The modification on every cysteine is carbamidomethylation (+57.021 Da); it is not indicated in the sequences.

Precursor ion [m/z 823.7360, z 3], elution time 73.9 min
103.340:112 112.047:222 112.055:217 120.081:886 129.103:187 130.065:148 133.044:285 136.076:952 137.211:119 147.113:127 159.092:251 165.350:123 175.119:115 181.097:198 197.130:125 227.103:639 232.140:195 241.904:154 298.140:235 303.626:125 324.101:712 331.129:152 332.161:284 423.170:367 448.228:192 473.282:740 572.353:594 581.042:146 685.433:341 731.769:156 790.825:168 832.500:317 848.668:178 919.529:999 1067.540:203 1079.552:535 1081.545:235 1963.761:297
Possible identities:
1) YCVINTDNPEALCSFLVQLGR, 99%
Modified residues: only the fixed ones
Theoretical neutral mass: 2468.1828 Da
Intensity explained: 66%
Bonds covered: 10 of 20
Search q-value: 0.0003
From protein: DUF2179 domain-containing protein (TPE_0239, S5ZRR8)
Position in protein: 199-219
Order not shown by the fragments: Y1-C2, I4-L12, Q18-L19
Peak identities: 175.119 = y1, 232.140 = y2, 473.282 = y4, 572.353 = y5, 685.433 = y6, 832.500 = y7, 919.529 = y8, 1079.552 = y9, 324.101 = b2, 423.170 = b3, 227.103 = int(PE), 298.140 = int(PEA), 120.081 = imm F, 133.044 = imm C(cam), 136.076 = imm Y

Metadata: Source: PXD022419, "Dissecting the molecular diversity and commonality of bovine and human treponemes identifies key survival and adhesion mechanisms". Sample conditions: organism: Treponema pedis; material: cell pellet. Protease for the digest: trypsin. Instrument used: Q Exactive.